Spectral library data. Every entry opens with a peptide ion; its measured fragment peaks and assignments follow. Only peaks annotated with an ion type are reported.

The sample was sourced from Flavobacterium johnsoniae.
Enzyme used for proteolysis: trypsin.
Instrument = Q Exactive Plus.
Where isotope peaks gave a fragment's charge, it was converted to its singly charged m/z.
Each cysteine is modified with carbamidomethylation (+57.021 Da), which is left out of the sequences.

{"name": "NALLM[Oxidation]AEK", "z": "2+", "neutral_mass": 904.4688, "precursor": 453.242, "mzs": [791.4381, 720.3967, 656.3954, 607.3132, 543.3127, 494.2278, 476.2155, 430.2309, 347.1900, 299.1702, 276.1582, 258.1450, 186.0873, 158.0925, 147.1128, 130.0864, 129.1024, 102.0553, 87.0558, 86.0971, 84.0814, 84.0452], "intensities": [4, 21, 25, 38, 17, 14, 15, 6, 10, 14, 5, 3, 29, 60, 34, 12, 66, 5, 12, 100, 29, 7], "ann": ["y7", "y6", "y6-CH4SO", "y5", "y5-CH4SO", "y4", "y4-H2O", "y4-CH4SO", "y3", "b3", "y2", "y2-H2O", "b2", "a2", "y1", "y1-NH3", "y1-H2O", "immonium E", "a1", "immonium L/I", "immonium K-NH3", "immonium E-H2O"]}
Posterior probability: 99%

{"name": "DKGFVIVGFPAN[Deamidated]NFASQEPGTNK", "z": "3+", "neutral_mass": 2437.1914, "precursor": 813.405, "mzs": [1475.6764, 1307.5939, 1192.5601, 1078.5092, 963.5312, 931.4442, 860.4091, 816.4599, 773.3732, 759.4352, 756.3512, 660.3706, 645.3242, 627.3099, 623.8318, 547.2894, 545.2314, 516.2764, 499.2588, 498.2704, 398.1656, 370.1734, 304.1642, 258.6395, 230.0769, 216.0954, 213.1605, 173.0928, 169.0959], "intensities": [56, 17, 7, 23, 32, 51, 54, 6, 15, 17, 9, 12, 9, 10, 7, 8, 8, 100, 6, 8, 17, 6, 7, 4, 10, 5, 7, 9, 7], "ann": ["y14", "y12", "y11", "y10", "b9", "y9", "y8", "b8", "y7", "b7", "y7-NH3", "b6", "y6", "y6-H2O", "b12++", "b5", "int(PAN[Deamidated]NF)", "y5", "y5-NH3", "y5-H2O", "int(PAN[Deamidated]N)", "int(PGTN)", "int(GFV)", "y5++", "int(N[Deamidated]N)", "int(SQ)", "int(VI)", "y3-NH3++", "int(PA)"]}
Posterior probability: 90%
Close rivals: DKGFVIVGFPANN[Deamidated]FASQEPGTNK: 10%

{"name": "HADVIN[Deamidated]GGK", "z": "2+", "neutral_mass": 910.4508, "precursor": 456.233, "mzs": [911.4592, 774.3961, 703.3676, 536.2849, 508.2912, 489.2665, 447.2298, 423.1981, 376.1826, 358.1732, 324.1285, 306.1175, 261.1558, 229.1189, 209.1033, 204.1341, 201.1234, 181.1084, 147.1130, 130.0866, 129.1025, 110.0716, 86.0973, 84.0813, 72.0815], "intensities": [78, 20, 6, 13, 4, 12, 10, 22, 44, 4, 9, 5, 49, 4, 39, 14, 36, 22, 32, 17, 36, 100, 12, 25, 7], "ann": ["p", "y8", "y7", "b5", "a5", "y5", "p-H2O++", "b4", "y4", "y4-H2O", "b3", "b3-H2O", "y3", "int(IN[Deamidated])", "b2", "y2", "int(IN[Deamidated]-CO)", "a2", "y1", "y1-NH3", "y1-H2O", "immonium H", "immonium L/I", "immonium K-NH3", "immonium V"]}
Posterior probability: 99%

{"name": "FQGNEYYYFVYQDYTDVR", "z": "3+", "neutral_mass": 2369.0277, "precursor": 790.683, "mzs": [1305.6155, 1158.5471, 1065.4282, 1059.4723, 1048.4067, 902.3624, 896.4095, 885.3434, 879.3846, 878.4018, 768.3510, 739.3013, 722.2720, 653.3262, 576.2371, 490.2614, 407.1558, 389.2168, 372.1868, 311.1376, 301.1128, 292.1284, 283.1412, 276.1336, 274.1870, 175.1184], "intensities": [11, 28, 12, 100, 18, 22, 48, 17, 15, 15, 61, 13, 7, 41, 4, 14, 9, 5, 4, 4, 6, 12, 4, 7, 72, 10], "ann": ["y10", "y9", "b8", "y8", "b8-NH3", "b7", "y7", "b7-NH3", "y7-NH3", "y7-H2O", "y6", "b6", "b6-NH3", "y5", "b5", "y4", "int(NEY)", "y3", "y3-NH3", "int(YF)", "int(GNE)", "int(YQ)", "int(YF-CO)", "b2", "y2", "y1"]}
Posterior probability: 99%

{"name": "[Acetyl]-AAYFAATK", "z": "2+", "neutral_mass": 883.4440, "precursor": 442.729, "mzs": [771.4009, 700.3633, 566.2573, 537.3032, 390.2335, 382.1748, 348.1554, 319.1959, 311.1375, 283.1437, 248.1592, 230.1493, 185.0917, 167.0806, 157.0968, 147.1122, 136.0753, 130.0858, 129.1020, 120.0805, 86.0604, 84.0811, 74.0606], "intensities": [9, 51, 7, 56, 36, 16, 6, 20, 7, 14, 25, 8, 46, 24, 82, 48, 100, 22, 84, 46, 83, 44, 9], "ann": ["y7", "y6", "b5", "y5", "y4", "int(AYF)", "b3", "y3", "int(YF)", "int(YF-CO)", "y2", "y2-H2O", "b2", "b2-H2O", "a2", "y1", "immonium Y", "y1-NH3", "y1-H2O", "immonium F", "a1", "immonium K-NH3", "immonium T"]}
Posterior probability: 85%